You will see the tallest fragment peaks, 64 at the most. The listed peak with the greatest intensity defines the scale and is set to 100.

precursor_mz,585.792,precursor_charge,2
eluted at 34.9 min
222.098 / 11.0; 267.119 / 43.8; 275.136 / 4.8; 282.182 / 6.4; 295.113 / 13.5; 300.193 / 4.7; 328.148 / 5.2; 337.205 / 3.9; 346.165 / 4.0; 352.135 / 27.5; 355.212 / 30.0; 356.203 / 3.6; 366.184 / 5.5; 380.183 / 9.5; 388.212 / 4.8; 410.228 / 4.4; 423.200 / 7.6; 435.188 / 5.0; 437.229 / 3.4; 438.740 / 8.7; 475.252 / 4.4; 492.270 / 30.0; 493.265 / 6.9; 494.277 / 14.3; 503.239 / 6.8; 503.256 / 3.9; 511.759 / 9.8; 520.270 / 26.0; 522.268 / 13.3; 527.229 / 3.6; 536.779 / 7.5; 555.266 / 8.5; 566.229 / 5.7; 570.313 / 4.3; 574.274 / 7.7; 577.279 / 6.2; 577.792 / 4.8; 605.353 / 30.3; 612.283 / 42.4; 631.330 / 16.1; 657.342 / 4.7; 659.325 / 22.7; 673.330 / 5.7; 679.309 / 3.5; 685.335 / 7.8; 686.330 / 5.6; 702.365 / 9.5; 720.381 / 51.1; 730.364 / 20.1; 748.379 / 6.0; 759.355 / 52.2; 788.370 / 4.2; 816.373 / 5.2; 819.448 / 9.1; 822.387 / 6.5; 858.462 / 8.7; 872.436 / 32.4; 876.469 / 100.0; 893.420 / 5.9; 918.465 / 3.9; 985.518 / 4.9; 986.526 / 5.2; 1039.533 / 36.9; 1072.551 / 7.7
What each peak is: 355.21 [y3], 492.27 [y4], 605.35 [y5], 720.38 [y6], 819.45 [y7], 410.23 [y7++], 876.47 [y8], 438.74 [y8++], 1039.53 [y9], 520.27 [y9++], 295.11 [b2], 352.14 [b3], 566.23 [b5], 679.31 [b6], 816.37 [b7], 702.37 [y6-H2O], 858.46 [y8-H2O], 511.76 [y9-NH3++], 267.12 [a2], 577.28 [precursor-NH3++], 346.17 [HHA internal], 388.21 [LHH internal], 435.19 [YGVD internal], 503.24 [DLHH internal]
Candidates:
1. MYGVDLHHAK (99%)
Elemental formula: C52H79N15O14S; Matched intensity: 55%; Backbone bonds with an ion: 7 of 9; Neutral mass: 1169.569 Da; Stretches of unproven order: H8-K10

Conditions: The sample material stems from Homo sapiens. Sample details: material: cerebral cortex; clinical group: chronic traumatic encephalopathy; extract: sarkosyl-insoluble fraction. The protease used was trypsin. The peptides were measured on timsTOF Pro.